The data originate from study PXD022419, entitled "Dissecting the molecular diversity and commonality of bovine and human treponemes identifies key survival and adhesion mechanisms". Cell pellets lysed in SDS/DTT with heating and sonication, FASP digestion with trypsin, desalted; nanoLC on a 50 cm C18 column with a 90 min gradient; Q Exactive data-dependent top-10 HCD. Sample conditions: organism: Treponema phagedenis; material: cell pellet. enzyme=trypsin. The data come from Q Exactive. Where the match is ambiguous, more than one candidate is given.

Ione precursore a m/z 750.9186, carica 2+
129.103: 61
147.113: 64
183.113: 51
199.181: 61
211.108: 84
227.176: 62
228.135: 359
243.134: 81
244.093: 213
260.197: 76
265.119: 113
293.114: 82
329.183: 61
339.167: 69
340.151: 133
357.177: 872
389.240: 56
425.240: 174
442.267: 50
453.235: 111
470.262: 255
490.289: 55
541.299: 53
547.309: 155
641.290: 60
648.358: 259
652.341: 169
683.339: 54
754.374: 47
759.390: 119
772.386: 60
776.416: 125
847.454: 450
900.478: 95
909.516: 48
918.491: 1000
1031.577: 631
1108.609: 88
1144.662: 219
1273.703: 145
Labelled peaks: y9+ (918.491) | b3+ (357.177) | y10+ (1031.577) | y8+ (847.454) | b2+ (228.135) | y6+ (648.358) | b4+ (470.262) | y11+ (1144.662) | internal NE (244.093) | y5+ (547.309) | y12+ (1273.703) | b3-NH3+ (340.151) | y7+ (776.416) | y7-NH3+ (759.390) | b4-NH3+ (453.235) | y9-H2O+ (900.478) | b2-NH3+ (211.108) | internal EL (243.134) | y2+ (260.197) | b3-H2O+ (339.167) | y1+ (147.113) | internal LI (227.176) | y1-H2O+ (129.103) | internal LI-CO (199.181) | a3+ (329.183) | y3+ (389.240) | y4+ (490.289) | a4+ (442.267)
Top hit: INELIAAQTGTEIK (near certain, 99%)
Monoisotopic mass: 1499.8195 Da
Error: +2.1 ppm
Bonds covered: 12 of 13
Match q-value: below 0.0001
Protein: ATP-dependent Clp protease proteolytic subunit (clpP, A0A0B7GZ26)